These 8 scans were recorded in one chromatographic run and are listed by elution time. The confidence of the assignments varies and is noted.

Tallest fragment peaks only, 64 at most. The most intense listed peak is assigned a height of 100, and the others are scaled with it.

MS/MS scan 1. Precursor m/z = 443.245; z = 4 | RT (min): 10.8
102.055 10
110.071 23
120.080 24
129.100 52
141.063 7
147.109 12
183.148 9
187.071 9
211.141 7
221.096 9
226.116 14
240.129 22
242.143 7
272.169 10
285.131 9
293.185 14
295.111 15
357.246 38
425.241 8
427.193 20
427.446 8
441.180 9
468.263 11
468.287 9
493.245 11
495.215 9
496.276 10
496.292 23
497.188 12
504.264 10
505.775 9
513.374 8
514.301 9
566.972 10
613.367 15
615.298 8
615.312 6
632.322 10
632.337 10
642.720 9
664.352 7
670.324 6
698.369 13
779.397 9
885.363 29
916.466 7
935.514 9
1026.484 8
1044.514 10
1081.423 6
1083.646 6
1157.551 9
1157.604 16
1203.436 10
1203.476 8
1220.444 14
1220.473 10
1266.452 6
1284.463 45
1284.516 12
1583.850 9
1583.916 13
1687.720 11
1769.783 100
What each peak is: 102.06 Imm-E, 110.07 Imm-H, 120.08 Imm-F, 187.07 b2, 496.29 b9++, 504.26 y4, 514.30 b5, 566.97 y14+++, 613.37 b6, 615.30 y5-NH3, 632.32 y5, 664.35 y11++, 698.37 b12++, 779.40 y6, 916.47 y7, 1026.48 y8-H2O, 1044.51 y8, 1157.60 y9, 1583.92 y13
Top candidate: ADKKAVIQHFQEKVE (prob. 0.99)

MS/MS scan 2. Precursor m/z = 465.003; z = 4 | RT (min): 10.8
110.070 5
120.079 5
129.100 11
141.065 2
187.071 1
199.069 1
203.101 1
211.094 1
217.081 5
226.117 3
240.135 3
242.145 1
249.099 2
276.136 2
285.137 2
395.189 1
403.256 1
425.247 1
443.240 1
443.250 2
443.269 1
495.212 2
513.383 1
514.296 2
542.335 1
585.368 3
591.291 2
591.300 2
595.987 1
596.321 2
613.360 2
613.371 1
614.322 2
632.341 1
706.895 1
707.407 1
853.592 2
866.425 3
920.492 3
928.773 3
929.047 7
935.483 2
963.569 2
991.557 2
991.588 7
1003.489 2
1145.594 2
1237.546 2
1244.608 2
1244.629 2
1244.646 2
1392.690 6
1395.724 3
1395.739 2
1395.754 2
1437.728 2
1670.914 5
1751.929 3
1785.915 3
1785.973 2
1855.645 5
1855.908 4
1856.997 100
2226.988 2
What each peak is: 110.07 Imm-H, 120.08 Imm-F, 187.07 b2, 217.08 y2-H2O, 425.25 b4-H2O, 443.27 b4, 514.30 b5, 585.37 a6, 591.30 y5, 595.99 y15+++, 596.32 y15+++ M+1, 613.37 b6, 866.43 y7, 963.57 a9, 991.56 b9, 1003.49 y8, 1244.63 y10, 1395.74 b12, 1670.91 y14, 1751.93 b15, 1785.97 y15, 1857.00 parent
Top candidate: ADKKAVIQHFQEKVES (prob. 0.99)

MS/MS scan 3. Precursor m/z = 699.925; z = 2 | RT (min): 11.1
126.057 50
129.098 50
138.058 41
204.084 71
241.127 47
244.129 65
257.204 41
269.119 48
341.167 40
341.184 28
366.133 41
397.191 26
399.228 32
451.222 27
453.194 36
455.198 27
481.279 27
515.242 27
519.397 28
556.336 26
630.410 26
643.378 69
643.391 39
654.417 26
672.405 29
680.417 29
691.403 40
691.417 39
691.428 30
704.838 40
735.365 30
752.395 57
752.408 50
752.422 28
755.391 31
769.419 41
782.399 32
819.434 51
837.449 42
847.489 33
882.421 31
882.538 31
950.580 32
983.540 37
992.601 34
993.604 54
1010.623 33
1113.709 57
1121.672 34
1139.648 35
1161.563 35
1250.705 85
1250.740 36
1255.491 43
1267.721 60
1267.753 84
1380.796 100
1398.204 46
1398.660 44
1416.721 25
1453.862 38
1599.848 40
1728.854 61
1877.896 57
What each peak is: 399.23 b3, 481.28 b4-NH3, 630.41 y5, 654.42 b5, 691.42 parent-NH3++, 752.41 b6-NH3, 769.42 b6, 992.60 b8-H2O, 1010.62 b8, 1113.71 y9, 1139.65 b9, 1250.71 b10-NH3, 1267.75 b10
Top candidate: REIVRDIKEKL (prob. 0.98)

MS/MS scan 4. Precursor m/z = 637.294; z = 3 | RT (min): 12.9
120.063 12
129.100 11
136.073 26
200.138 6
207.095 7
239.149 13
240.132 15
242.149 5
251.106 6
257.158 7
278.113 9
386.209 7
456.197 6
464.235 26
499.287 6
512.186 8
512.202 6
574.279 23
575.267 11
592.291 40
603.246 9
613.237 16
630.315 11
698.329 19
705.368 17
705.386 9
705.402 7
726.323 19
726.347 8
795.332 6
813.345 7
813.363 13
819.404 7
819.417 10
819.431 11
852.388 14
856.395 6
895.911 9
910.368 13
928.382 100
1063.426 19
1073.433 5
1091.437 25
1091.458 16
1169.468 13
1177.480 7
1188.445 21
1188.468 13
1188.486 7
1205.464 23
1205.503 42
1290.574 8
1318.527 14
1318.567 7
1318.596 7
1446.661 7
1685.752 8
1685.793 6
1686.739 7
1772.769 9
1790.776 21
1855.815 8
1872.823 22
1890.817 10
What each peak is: 207.10 y2, 574.28 y6-H2O, 575.27 y6-NH3, 592.29 y6, 603.25 b10++, 705.39 y7, 819.42 y8, 852.39 b15++, 895.91 b16++, 1073.43 b9-H2O, 1091.44 b9, 1188.47 b10-NH3, 1205.50 b10, 1290.57 a11, 1318.57 b11, 1685.75 b15-H2O, 1686.74 b15-NH3, 1772.77 b16-H2O, 1790.78 b16
Top candidate: MDTDQNTRENLTGINST (prob. 0.90)

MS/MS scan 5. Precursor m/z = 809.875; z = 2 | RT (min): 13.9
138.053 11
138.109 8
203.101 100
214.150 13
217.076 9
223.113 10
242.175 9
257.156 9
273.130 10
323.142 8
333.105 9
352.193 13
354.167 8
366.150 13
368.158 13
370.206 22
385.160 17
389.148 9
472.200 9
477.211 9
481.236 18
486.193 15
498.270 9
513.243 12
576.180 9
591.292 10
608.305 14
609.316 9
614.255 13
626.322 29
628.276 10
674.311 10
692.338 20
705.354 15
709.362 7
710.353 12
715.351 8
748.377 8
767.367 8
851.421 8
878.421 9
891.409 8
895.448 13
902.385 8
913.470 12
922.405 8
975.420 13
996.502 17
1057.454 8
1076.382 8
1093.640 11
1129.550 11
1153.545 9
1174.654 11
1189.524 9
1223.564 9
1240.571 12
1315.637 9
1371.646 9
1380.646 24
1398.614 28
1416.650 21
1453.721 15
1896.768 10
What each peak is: 203.10 y2, 352.19 b3-H2O, 370.21 b3, 472.20 y5-H2O, 481.24 b4-NH3, 498.27 b4, 608.31 b5-H2O, 626.32 b5, 709.36 b6-H2O, 710.35 b6-NH3, 895.45 b7-H2O, 913.47 b7, 975.42 y9-H2O, 996.50 b8-H2O, 1240.57 b10-H2O, 1398.61 b12-H2O, 1416.65 b12
Top candidate: QIQQQTWTDEGTPS (prob. 0.90)

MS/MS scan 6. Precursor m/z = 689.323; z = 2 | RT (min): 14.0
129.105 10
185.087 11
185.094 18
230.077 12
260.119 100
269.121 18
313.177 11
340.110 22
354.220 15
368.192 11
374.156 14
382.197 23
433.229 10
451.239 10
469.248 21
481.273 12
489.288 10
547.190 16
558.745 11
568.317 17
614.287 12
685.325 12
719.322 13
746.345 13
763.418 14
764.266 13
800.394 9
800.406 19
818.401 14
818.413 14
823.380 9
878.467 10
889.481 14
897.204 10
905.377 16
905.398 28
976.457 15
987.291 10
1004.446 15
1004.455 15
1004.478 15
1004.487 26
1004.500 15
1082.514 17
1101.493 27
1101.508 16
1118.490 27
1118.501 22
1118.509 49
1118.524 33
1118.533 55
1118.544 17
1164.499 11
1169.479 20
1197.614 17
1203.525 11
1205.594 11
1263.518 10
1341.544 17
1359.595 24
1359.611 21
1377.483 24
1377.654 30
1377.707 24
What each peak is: 260.12 y3, 368.19 b5, 481.27 b6, 568.32 b7, 800.39 b9-H2O, 818.40 b9, 1004.48 b11, 1101.49 b12-NH3, 1118.51 b12, 1164.50 y13-NH3
Top candidate: VPGGGISSYADNPSG (prob. 0.90)

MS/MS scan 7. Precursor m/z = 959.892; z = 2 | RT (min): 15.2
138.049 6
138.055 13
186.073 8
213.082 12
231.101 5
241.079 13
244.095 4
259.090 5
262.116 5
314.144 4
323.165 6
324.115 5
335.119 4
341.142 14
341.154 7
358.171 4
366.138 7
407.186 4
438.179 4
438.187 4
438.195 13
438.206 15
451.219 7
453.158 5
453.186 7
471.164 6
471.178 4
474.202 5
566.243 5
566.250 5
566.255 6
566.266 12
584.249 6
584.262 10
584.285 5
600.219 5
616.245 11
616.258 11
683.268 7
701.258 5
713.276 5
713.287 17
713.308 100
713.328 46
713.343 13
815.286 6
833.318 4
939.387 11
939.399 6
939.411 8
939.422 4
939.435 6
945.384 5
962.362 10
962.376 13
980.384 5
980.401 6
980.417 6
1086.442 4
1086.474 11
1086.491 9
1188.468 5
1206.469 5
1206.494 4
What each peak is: 231.10 a2, 241.08 b2-H2O, 259.09 b2, 438.20 PPQD internal, 471.18 b4-H2O, 566.26 PPQDQ internal, 600.22 b5-H2O, 616.26 y5, 701.26 b6-H2O, 713.31 y6, 833.32 b7, 939.41 y8, 962.38 b8-H2O, 980.38 b8, 1086.47 y9, 1188.47 b10-H2O, 1206.47 b10
Top candidate: EEETETNFPEPPQDQE (prob. 0.90)

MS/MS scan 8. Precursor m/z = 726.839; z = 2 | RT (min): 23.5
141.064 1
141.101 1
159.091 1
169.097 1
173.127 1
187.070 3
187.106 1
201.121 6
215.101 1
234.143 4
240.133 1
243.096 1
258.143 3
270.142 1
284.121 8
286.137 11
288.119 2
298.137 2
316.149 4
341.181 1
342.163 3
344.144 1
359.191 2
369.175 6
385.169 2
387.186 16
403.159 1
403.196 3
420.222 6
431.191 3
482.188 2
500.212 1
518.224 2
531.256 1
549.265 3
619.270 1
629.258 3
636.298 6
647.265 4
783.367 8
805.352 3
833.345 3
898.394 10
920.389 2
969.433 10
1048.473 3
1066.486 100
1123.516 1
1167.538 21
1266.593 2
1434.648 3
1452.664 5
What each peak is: nothing assigned
Top candidate: unassigned

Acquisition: Taxonomy: Homo sapiens. Sample conditions: run type: fraction series; strain: IHW09084; material: HLA-homozygous B lymphoblastoid cells; medium: RPMI with 15% fetal bovine serum and sodium pyruvate; extract: HLA-DQ-bound peptides (SPVL3 antibody affinity eluate); fraction: RP-HPLC fraction 18. Measurement was carried out with no protease digestion. Measured on TripleTOF 5600.